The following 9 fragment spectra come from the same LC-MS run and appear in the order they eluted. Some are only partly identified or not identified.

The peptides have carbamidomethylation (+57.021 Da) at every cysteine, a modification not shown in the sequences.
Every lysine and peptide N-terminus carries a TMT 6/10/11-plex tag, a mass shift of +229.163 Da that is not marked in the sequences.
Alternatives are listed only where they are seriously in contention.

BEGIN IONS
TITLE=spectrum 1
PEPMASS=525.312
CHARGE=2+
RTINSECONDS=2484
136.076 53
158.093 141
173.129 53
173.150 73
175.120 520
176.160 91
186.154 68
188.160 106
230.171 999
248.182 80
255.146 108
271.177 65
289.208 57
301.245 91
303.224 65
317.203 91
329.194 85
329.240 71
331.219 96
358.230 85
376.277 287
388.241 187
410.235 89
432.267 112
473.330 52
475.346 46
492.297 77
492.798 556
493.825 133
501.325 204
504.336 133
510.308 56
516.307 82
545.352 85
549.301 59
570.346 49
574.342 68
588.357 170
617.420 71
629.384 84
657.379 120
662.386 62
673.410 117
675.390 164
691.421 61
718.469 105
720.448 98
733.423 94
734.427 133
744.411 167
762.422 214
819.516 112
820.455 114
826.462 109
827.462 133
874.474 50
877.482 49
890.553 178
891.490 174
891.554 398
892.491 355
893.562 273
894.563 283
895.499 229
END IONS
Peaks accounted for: {"175.120": "y1 +R", "549.301": "y5", "662.386": "y6 +L", "733.423": "y7 +A", "317.203": "b1 +S", "388.241": "b2 +A", "501.325": "b3 +L", "588.357": "b4 +S", "675.390": "b5 +S", "762.422": "b6 +S", "158.093": "y1-NH3", "271.177": "y2-NH3", "570.346": "b4-H2O", "657.379": "b5-H2O", "744.411": "b6-H2O", "289.208": "a1", "473.330": "a3", "734.427": "a6", "516.307": "precursor-H2O(2+)", "230.171": "cleaved tag"}
Call: SALSSSLR, 99%
Molecular formula: C41[13C]4H81N12[15N]O15; Calculated mass: 1048.6080 Da; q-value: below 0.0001

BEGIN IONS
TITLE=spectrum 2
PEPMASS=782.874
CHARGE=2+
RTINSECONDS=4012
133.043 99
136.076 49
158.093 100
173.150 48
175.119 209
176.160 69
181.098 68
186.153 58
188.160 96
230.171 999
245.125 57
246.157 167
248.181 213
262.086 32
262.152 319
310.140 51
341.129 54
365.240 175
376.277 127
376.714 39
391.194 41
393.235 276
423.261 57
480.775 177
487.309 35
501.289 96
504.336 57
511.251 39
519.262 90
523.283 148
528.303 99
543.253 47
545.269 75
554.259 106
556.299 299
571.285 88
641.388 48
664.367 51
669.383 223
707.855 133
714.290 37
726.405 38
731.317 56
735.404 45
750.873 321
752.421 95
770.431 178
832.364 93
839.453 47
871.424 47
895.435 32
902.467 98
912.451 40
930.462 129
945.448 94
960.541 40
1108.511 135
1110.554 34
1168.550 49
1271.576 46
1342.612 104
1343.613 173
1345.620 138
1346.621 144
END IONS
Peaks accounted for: {"175.119": "y1 +R", "262.152": "y2 +S", "391.194": "y3 +E", "393.235": "b1 +Y", "556.299": "b2 +Y", "669.383": "b3 +L", "770.431": "b4 +T", "930.462": "b5 +C", "158.093": "y1-NH3", "245.125": "y2-NH3", "571.285": "y5-CH4SO", "731.317": "y6-CH4SO", "832.364": "y7-CH4SO", "945.448": "y8-CH4SO", "1108.511": "y9-CH4SO", "752.421": "b4-H2O", "912.451": "b5-H2O", "1110.554": "b7-CH4SO", "365.240": "a1", "528.303": "a2", "641.388": "a3", "902.467": "a5", "750.873": "precursor-CH4SO(2+)", "133.043": "immonium C(cam)", "136.076": "immonium Y", "230.171": "cleaved tag"}
Call: YYLTCPM[Oxidation]ESR, 99%
Molecular formula: C65[13C]4H106N15[15N]O21S2; Calculated mass: 1563.7264 Da; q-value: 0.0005

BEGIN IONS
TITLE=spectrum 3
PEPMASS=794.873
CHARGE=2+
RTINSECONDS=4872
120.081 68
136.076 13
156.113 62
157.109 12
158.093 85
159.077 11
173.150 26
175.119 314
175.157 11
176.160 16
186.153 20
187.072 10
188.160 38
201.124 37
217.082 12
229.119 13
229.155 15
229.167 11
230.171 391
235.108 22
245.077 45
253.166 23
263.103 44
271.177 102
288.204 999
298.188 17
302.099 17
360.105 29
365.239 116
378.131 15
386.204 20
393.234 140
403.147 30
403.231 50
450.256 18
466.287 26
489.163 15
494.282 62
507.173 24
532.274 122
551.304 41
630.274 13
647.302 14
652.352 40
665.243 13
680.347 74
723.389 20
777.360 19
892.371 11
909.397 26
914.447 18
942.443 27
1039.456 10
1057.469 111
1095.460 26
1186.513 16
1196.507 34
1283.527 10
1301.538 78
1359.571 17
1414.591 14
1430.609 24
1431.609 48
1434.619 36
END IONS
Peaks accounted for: {"175.119": "y1 +R", "288.204": "y2 +L", "403.231": "y3 +D", "532.274": "y4 +E", "647.302": "y5 +D", "909.397": "y7 +DF", "1095.460": "y9 +GE", "1196.507": "y10 +T", "393.234": "b1 +Y", "494.282": "b2 +T", "551.304": "b3 +G", "680.347": "b4 +E", "942.443": "b6 +DF", "1057.469": "b7 +D", "1186.513": "b8 +E", "1301.538": "b9 +D", "157.109": "y1-H2O", "158.093": "y1-NH3", "271.177": "y2-NH3", "386.204": "y3-NH3", "630.274": "y5-NH3", "892.371": "y7-NH3", "777.360": "b5-H2O", "1039.456": "b7-H2O", "1283.527": "b9-H2O", "365.239": "a1", "466.287": "a2", "652.352": "a4", "914.447": "a6", "159.077": "int TG", "187.072": "int GE", "201.124": "int DL-CO", "217.082": "int ED-CO", "229.119": "int DL", "235.108": "int DF-CO", "245.077": "int ED", "263.103": "int DF", "302.099": "int GED", "360.105": "int DED", "378.131": "int DFD", "403.147": "int TGED", "507.173": "int EDFD", "120.081": "immonium F", "136.076": "immonium Y", "230.171": "cleaved tag"}
Call: YTGEDFDEDLR, 99%
Molecular formula: C66[13C]4H102N15[15N]O26; Calculated mass: 1587.7256 Da; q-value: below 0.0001

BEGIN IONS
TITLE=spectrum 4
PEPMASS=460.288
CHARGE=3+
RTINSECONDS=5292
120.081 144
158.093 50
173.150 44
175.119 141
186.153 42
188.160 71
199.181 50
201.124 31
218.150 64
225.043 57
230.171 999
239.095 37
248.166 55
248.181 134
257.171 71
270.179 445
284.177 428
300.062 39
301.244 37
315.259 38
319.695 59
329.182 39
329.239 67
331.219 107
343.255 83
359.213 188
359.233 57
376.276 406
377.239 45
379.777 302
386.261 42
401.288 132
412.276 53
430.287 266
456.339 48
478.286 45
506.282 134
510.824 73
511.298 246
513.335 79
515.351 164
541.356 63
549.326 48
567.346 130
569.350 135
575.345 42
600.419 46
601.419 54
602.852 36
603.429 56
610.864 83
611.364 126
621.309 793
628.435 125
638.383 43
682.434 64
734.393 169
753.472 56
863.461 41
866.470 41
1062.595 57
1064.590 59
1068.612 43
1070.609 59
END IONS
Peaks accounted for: {"376.276": "y1 +K", "379.777": "y4(2+) +LLR", "510.824": "y6(2+) +FD", "359.213": "b1 +E", "506.282": "b2 +F", "621.309": "b3 +D", "734.393": "b4 +L", "515.351": "y2-NH3", "628.435": "y3-NH3", "331.219": "a1", "478.286": "a2", "120.081": "immonium F", "230.171": "cleaved tag"}
Call: EFDLLRK, 98%
Molecular formula: C58[13C]8H109N13[15N]2O16; Calculated mass: 1377.8386 Da; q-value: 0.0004

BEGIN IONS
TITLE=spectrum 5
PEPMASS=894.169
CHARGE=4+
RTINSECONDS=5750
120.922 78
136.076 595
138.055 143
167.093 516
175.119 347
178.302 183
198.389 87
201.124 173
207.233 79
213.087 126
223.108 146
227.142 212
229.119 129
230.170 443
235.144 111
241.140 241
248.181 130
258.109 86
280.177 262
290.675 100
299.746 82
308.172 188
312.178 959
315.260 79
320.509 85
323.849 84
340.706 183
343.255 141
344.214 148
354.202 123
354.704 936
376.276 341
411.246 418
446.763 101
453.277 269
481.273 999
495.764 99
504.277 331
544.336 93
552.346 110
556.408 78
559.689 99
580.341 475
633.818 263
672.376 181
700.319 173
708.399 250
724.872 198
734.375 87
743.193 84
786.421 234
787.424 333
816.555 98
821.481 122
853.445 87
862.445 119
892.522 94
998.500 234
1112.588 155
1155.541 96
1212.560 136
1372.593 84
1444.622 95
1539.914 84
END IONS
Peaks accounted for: {"175.119": "y1 +R", "312.178": "y2 +H", "700.319": "y5 +CLD", "1155.541": "y9", "1212.560": "y10 +G", "1372.593": "y11 +C", "344.214": "b2 +GG", "481.273": "b3 +H", "241.140": "b3(2+)", "580.341": "b4 +V", "290.675": "b4(2+)", "708.399": "b5 +Q", "354.704": "b5(2+)", "821.481": "b6 +L", "411.246": "b6(2+)", "892.522": "b7 +A", "446.763": "b7(2+)", "504.277": "b8(2+) +D", "633.818": "b11(2+) +GSD", "495.764": "b8-NH3(2+)", "724.872": "b13-H2O(2+)", "453.277": "a3", "552.346": "a4", "201.124": "int LS", "229.119": "int DL", "136.076": "immonium Y", "230.170": "cleaved tag"}
Call: GGHVQLADGSDLSYVEDGTACGPNMLCLDHR, 90%
Molecular formula: C145[13C]4H234N43[15N]O52S3; Calculated mass: 3572.6285 Da; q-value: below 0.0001

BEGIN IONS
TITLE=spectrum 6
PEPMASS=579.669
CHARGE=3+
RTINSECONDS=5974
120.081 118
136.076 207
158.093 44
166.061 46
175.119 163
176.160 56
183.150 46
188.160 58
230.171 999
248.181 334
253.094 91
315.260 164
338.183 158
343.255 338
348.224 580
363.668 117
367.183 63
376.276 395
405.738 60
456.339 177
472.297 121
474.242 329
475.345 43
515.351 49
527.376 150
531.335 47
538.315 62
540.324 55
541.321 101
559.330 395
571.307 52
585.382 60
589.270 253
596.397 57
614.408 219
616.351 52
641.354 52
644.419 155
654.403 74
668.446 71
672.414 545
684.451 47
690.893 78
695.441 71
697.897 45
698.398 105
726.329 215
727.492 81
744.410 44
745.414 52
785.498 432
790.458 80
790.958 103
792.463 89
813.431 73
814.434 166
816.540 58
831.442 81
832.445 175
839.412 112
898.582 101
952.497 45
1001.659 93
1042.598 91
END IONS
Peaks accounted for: {"175.119": "y1 +R", "474.242": "y4 +ANN", "589.270": "y5 +D", "726.329": "y6 +H", "363.668": "y6(2+)", "839.412": "y7 +I", "952.497": "y8 +I", "343.255": "b1 +L", "472.297": "b2 +E", "559.330": "b3 +S", "672.414": "b4 +L", "785.498": "b5 +L", "898.582": "b6 +I", "158.093": "y1-NH3", "541.321": "b3-H2O", "654.403": "b4-H2O", "315.260": "a1", "531.335": "a3", "644.419": "a4", "230.171": "cleaved tag"}
Call: LESLLIIHDANNR, 99%
Molecular formula: C73[13C]4H130N21[15N]O23; Calculated mass: 1735.9784 Da; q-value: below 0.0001

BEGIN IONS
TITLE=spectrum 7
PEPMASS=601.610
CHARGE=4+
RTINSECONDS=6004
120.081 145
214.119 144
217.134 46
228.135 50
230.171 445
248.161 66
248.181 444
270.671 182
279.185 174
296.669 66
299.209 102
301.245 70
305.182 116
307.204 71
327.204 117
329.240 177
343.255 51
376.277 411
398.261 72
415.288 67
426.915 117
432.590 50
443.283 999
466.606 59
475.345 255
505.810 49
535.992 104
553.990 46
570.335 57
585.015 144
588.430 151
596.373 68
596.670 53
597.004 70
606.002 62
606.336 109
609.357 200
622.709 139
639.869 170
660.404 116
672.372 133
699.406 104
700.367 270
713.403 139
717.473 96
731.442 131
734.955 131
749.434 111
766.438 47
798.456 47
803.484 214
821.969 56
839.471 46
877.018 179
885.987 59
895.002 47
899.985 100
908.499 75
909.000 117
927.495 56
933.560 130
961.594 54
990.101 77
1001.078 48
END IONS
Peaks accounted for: {"376.277": "y1 +K", "475.345": "y2 +V", "588.430": "y3 +L", "717.473": "y4 +E", "961.594": "y6 +PF", "839.471": "y11(2+)", "343.255": "b1 +I", "307.204": "b3(2+) +NR", "505.810": "b6(2+) +IFH", "570.335": "b7(2+) +E", "432.590": "b8(3+) +R", "908.499": "b12(2+)", "606.002": "b12(3+)", "596.373": "b3-NH3", "639.869": "b8-NH3(2+)", "713.403": "b9-NH3(2+)", "899.985": "b12-NH3(2+)", "120.081": "immonium F", "230.171": "cleaved tag", "606.336": "b12(3+) isotope", "909.000": "b12(2+) isotope"}
Call: INRIFHERFPFELVK, 50%; INRIFHERFPFEIVK, 50%
Mass alone cannot separate the I and L versions.

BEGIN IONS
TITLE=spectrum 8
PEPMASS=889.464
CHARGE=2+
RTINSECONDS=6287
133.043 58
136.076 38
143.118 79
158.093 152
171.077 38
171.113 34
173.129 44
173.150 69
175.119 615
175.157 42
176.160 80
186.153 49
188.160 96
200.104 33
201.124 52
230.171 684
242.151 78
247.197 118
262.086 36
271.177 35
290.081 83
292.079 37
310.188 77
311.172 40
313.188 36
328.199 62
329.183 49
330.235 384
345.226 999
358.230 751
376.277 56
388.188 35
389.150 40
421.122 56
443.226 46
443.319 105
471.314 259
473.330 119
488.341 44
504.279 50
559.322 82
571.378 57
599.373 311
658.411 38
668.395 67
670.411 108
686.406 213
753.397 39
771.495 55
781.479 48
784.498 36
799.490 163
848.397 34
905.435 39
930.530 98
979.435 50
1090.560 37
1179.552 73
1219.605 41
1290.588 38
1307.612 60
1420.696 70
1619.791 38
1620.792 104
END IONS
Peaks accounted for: {"175.119": "y1 +R", "345.226": "y3 +GL", "559.322": "y5 +VD", "848.397": "y7 +CE", "979.435": "y8 +M", "1179.552": "y10 +SL", "1307.612": "y11 +Q", "1420.696": "y12 +I", "358.230": "b1 +Q", "471.314": "b2 +I", "599.373": "b3 +Q", "686.406": "b4 +S", "799.490": "b5 +L", "930.530": "b6 +M", "1090.560": "b7 +C", "1219.605": "b8 +E", "158.093": "y1-NH3", "271.177": "y2-NH3", "328.199": "y3-NH3", "443.226": "y4-NH3", "1290.588": "y11-NH3", "668.395": "b4-H2O", "781.479": "b5-H2O", "330.235": "a1", "443.319": "a2", "571.378": "a3", "658.411": "a4", "771.495": "a5", "143.118": "int GL-CO", "171.113": "int GL", "173.129": "int SL-CO", "201.124": "int SL", "242.151": "int IQ", "262.086": "int CE-CO", "290.081": "int CE", "292.079": "int MC", "311.172": "int IQS-H2O", "329.183": "int IQS", "389.150": "int CEV", "421.122": "int MCE", "133.043": "immonium C(cam)", "230.171": "cleaved tag"}
Call: QIQSLMCEVDGLR, 99%
Molecular formula: C71[13C]4H129N20[15N]O24S2; Calculated mass: 1776.9065 Da; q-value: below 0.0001

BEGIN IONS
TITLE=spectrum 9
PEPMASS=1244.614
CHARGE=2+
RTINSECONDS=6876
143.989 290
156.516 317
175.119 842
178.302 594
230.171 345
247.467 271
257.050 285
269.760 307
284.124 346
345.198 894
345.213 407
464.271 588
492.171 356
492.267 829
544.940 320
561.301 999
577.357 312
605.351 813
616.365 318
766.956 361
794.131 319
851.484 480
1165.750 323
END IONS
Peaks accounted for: {"175.119": "y1 +R", "561.301": "y5", "345.198": "b1 +D", "492.267": "b2 +F", "605.351": "b3 +L", "851.484": "b5 +FV", "464.271": "a2", "577.357": "a3", "284.124": "int PDA", "230.171": "cleaved tag"}
Call: DFLFVNTEDEYIPDAESVR, 90%
Molecular formula: C109[13C]4H167N24[15N]O38; Calculated mass: 2487.2008 Da; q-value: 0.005

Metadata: The sample under study is from Mus musculus. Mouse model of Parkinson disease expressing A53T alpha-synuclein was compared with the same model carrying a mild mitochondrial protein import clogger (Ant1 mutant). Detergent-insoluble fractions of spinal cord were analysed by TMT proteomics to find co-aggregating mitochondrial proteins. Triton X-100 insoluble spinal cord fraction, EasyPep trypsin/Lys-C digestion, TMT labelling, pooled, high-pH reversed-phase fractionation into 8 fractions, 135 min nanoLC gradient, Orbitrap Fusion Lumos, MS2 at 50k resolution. Proteolytic enzyme: trypsin. Acquisition was done on Orbitrap Fusion Lumos.